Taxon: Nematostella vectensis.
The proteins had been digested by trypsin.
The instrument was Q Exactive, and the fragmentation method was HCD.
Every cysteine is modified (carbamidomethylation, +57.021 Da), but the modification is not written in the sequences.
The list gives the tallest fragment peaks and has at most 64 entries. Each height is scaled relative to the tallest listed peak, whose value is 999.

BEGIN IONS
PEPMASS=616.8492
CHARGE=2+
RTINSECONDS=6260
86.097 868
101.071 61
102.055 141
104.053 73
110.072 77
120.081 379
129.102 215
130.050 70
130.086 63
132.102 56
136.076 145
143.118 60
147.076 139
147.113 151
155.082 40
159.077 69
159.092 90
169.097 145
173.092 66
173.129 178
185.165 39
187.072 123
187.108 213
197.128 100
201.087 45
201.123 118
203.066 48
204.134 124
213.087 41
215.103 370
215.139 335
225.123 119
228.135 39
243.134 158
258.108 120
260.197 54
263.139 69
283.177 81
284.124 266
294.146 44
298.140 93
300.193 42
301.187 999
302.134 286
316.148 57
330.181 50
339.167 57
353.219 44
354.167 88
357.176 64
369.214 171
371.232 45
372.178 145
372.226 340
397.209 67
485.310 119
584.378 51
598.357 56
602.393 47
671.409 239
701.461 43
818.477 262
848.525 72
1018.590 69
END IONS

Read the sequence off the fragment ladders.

Precursor record: m/z 616.8492 | charge 2+ | neutral mass 1231.684 Da.

y ladder, starting at 19.018 for water plus a proton, read from the C-terminus:
y1 147.113: +128.095 = K
y2 204.134: +57.021 = G
y3 301.187: +97.053 = P
y4 372.226: +71.039 = A
y5 485.310: +113.084 = L/I
y6 584.378: +99.068 = V
y7 671.409: +87.031 = S
y8 818.477: +147.068 = F
y10 1018.590: +200.113 = perhaps L/I + S, or T + V (order unknown)
Taking the last y ion from MH+ leaves 214.10 = perhaps D + V (order unknown)

b ladder, starting at 1.007 for a proton, read from the N-terminus:
b2 215.103: +214.096 = perhaps D + V (order unknown)
b3 302.134: +87.031 = S

Joining the ladders at b 302.134 and y 818.477: 113.09 = L/I

Sequence with mass gaps: [214.096]SLFSVLAPGK. Any L could be I.

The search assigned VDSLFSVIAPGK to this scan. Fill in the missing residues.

Gap 214.096 -> VD (214.095)
Total: 1231.681 Da calculated, 1231.684 Da from the precursor.

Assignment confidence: 99%
Ion assignments: y3 301.187; imm L/I 86.097; imm F 120.081; b2 215.103; y4 372.226; b3 302.134; b3-H2O 284.124; y8 818.477; y7 671.409; y1-H2O 129.102; a2 187.108; internal-SL-CO 173.129; y1 147.113; internal-AP 169.097; y2 204.134; y5 485.310; internal-SL 201.123; internal-DSL-H2O 298.140; y3-H2O 283.177; y10 1018.590; b4-H2O 397.209; y1-NH3 130.086; internal-DSL 316.148; y6 584.378; internal-DS 203.066; internal-SVIA 371.232; internal-SVI 300.193; internal-PG 155.082